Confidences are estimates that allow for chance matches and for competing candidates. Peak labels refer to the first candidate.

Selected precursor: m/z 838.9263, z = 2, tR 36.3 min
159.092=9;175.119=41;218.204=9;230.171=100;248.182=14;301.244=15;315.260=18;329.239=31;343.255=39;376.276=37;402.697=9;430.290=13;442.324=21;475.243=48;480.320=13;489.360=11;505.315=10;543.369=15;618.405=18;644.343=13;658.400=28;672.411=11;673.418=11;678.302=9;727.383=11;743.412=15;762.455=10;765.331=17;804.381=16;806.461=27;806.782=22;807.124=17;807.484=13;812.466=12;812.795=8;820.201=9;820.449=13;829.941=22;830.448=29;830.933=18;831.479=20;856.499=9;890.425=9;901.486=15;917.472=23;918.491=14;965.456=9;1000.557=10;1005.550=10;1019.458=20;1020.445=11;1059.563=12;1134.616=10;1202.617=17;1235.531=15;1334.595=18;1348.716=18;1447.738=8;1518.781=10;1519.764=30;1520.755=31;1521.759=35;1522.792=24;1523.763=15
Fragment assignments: immonium W (159.092) | y1 (175.119) | cleaved tag (230.171) | a1 (315.260) | b1 (343.255) | b2 (442.324) | y3 (475.243) | b3 (543.369) | b4 (658.400) | b6 (901.486) | b7 (1000.557) | y8 (1019.458) | b9 (1202.617) | y10 (1235.531) | y11 (1334.595)
ID: [TMT6plex]-LVTDENVSDNWR
Certainty: 0.99
Competing matches: none in contention
Chemical formula: C69[13C]4H114N19[15N]O25
Precursor neutral mass: 1675.838 Da
Order taken from the database: E5-N6, S8-D9, N10-W11

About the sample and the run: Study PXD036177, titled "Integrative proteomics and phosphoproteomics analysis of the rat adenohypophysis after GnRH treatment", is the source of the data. Derived from Rattus norvegicus. The digesting enzyme was trypsin. Peptides were fragmented with HCD and the spectra were recorded on Q Exactive HF.